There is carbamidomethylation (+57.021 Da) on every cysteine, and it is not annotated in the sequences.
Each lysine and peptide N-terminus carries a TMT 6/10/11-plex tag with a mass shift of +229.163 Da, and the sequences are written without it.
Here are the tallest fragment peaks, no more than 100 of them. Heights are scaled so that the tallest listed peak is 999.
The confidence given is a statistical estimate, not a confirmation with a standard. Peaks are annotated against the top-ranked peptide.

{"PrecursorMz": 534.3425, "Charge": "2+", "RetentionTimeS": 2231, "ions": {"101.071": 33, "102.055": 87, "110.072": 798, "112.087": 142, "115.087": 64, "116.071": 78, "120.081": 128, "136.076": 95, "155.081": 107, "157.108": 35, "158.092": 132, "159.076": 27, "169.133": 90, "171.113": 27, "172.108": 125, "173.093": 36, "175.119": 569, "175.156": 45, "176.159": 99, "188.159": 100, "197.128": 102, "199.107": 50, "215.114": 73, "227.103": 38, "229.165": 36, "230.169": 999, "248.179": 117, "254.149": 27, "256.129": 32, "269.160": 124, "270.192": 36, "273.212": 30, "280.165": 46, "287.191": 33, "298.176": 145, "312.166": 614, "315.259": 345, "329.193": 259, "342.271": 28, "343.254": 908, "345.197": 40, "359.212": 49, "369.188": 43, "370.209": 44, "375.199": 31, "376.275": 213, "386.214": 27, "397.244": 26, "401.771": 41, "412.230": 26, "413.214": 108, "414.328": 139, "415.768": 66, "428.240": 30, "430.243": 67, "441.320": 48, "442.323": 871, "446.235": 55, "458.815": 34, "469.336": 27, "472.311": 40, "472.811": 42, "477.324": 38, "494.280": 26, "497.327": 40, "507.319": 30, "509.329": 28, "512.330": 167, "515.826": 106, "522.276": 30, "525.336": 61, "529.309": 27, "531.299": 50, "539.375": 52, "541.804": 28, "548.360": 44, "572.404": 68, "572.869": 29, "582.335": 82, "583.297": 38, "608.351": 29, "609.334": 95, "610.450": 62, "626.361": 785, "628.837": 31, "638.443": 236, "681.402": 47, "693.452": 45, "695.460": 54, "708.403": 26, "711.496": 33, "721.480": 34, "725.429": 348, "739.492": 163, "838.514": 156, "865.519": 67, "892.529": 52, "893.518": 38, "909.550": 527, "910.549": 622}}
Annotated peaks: 175.12 y1 | 329.19 y3 | 430.24 y4 | 529.31 y5 | 626.36 y6 | 725.43 y7 | 343.25 b1 | 442.32 b2 | 539.38 b3 | 638.44 b4 | 739.49 b5 | 157.11 y1-H2O | 158.09 y1-NH3 | 215.11 y2-NH3 | 312.17 y3-NH3 | 412.23 y4-H2O | 413.21 y4-NH3 | 608.35 y6-H2O | 609.33 y6-NH3 | 708.40 y7-NH3 | 721.48 b5-H2O | 315.26 a1 | 414.33 a2 | 610.45 a4 | 711.50 a5 | 525.34 precursor-H2O 2+ | 155.08 internal PG | 169.13 internal VP-CO | 171.11 internal TP-CO | 197.13 internal VP | 199.11 internal TP | 256.13 internal TPG | 280.17 internal PVT-H2O | 298.18 internal PVT | 397.24 internal VPVT | 112.09 imm(R-NH3) | 230.17 intact tag
Suggested sequence: LVPVTPGR
Confidence in the match: confident, 99%
Calculated monoisotopic mass: 1066.6702 Da; Precursor error: +0.3 ppm; Bonds covered: 6 of 7; Protein match: Polyribonucleotide 5'-hydroxyl-kinase Clp1 (CLP1, Q92989); Location: 352-359; Neutral mass: 1066.670 Da; Residues the ladder does not order: P6-G7

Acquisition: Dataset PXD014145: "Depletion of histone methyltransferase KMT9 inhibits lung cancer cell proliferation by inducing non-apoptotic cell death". The biological source of the sample is Homo sapiens. Sample conditions: strain: A549; material: cells; time: 3 days after transfection; medium: DMEM with 10% fetal calf serum; mixed conditions: siControl and siKMT9alpha knock-down, 4 replicates each. The peptides come from proteins digested with trypsin. Run on Q Exactive, fragmented with HCD.